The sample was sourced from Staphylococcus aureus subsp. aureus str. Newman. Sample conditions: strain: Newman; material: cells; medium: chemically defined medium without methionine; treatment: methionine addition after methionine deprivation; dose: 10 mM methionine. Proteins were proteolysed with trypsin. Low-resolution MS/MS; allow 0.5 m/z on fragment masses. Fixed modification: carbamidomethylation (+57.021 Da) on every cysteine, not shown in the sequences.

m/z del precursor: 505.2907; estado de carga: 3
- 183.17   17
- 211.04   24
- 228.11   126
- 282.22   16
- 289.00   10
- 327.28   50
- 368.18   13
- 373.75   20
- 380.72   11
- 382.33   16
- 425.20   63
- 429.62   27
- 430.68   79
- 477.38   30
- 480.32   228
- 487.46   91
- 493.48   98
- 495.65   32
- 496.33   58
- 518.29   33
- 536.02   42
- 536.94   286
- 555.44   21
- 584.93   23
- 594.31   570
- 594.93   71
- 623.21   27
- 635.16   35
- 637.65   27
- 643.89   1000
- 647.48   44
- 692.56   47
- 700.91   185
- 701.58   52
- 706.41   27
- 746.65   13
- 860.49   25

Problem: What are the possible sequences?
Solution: LNVDLVNVHAAGGVK(+8)
Probability: 0.99
Alternatives: none close

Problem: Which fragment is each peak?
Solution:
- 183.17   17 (unassigned)
- 211.04   24 (unassigned)
- 228.11   126 (b2)
- 282.22   16 (unassigned)
- 289.00   10 (unassigned)
- 327.28   50 (b3)
- 368.18   13 (unassigned)
- 373.75   20 (unassigned)
- 380.72   11 (unassigned)
- 382.33   16 (unassigned)
- 425.20   63 (unassigned)
- 429.62   27 (unassigned)
- 430.68   79 (y9++)
- 477.38   30 (unassigned)
- 480.32   228 (y10++)
- 487.46   91 (unassigned)
- 493.48   98 (y6-NH3)
- 495.65   32 (unassigned)
- 496.33   58 (unassigned)
- 518.29   33 (unassigned)
- 536.02   42 (unassigned)
- 536.94   286 (y11++)
- 555.44   21 (b5)
- 584.93   23 (unassigned)
- 594.31   570 (y12++)
- 594.93   71 (unassigned)
- 623.21   27 (unassigned)
- 635.16   35 (unassigned)
- 637.65   27 (unassigned)
- 643.89   1000 (y13++)
- 647.48   44 (y7)
- 692.56   47 (unassigned)
- 700.91   185 (y14++)
- 701.58   52 (unassigned)
- 706.41   27 (unassigned)
- 746.65   13 (y8)
- 860.49   25 (y9)

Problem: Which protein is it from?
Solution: Orotidine 5'-phosphate decarboxylase (pyrF, A6QGA5), residues 78 to 92.

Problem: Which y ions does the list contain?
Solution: y7, y8, y9, y10, y11, y12, y13 and y14.